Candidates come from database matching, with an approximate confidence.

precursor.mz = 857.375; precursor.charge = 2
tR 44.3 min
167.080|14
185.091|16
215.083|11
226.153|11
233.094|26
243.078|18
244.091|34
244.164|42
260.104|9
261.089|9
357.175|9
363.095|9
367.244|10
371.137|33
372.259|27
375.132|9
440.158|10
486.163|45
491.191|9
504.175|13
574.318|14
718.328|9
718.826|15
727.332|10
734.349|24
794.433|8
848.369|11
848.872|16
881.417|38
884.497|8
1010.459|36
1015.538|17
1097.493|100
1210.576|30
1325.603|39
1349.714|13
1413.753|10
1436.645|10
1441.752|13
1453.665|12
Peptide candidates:
1. EMQDLSEFC[Carbamidomethyl]SDKPK - high, 99%
Modifications: carbamidomethylation on C9 | Calculated mass: 1712.7386 Da | Share of listed intensity explained: 84% | Protein: PAT complex subunit CCDC47 (CCDC47, Q96A33) | Organism: Homo sapiens | Observed mass: 1712.735 Da | Order not fixed by the main ion series: E1-M2, S10-D11, P13-K14
Assignments:
167.080|14 (n/a)
185.091|16 (n/a)
215.083|11 (n/a)
226.153|11 (y2-H2O)
233.094|26 (a2)
243.078|18 (b2-H2O)
244.091|34 (internal QD)
244.164|42 (y2)
260.104|9 (internal MQ)
261.089|9 (b2)
357.175|9 (internal QDL)
363.095|9 (internal C[Carbamidomethyl]SD)
367.244|10 (n/a)
371.137|33 (b3-H2O)
372.259|27 (y3)
375.132|9 (internal MQD)
440.158|10 (n/a)
486.163|45 (b4-H2O)
491.191|9 (internal C[Carbamidomethyl]SDK)
504.175|13 (b4)
574.318|14 (y5)
718.328|9 (y12-H2O++)
718.826|15 (y12-NH3++)
727.332|10 (y12++)
734.349|24 (y6)
794.433|8 (n/a)
848.369|11 (precursor-H2O++)
848.872|16 (precursor-H2O++ M+1)
881.417|38 (y7)
884.497|8 (n/a)
1010.459|36 (y8)
1015.538|17 (n/a)
1097.493|100 (y9)
1210.576|30 (y10)
1325.603|39 (y11)
1349.714|13 (n/a)
1413.753|10 (n/a)
1436.645|10 (y12-NH3)
1441.752|13 (n/a)
1453.665|12 (y12)

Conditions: Sample organism: Homo sapiens. Recorded for this sample: material: retinal pigment epithelium, organelle-enriched fraction; clinical group: early AMD (Minnesota Grading System stage 2). Digestion of the proteins employed trypsin. Tandem mass spectra were obtained on Orbitrap Fusion Lumos.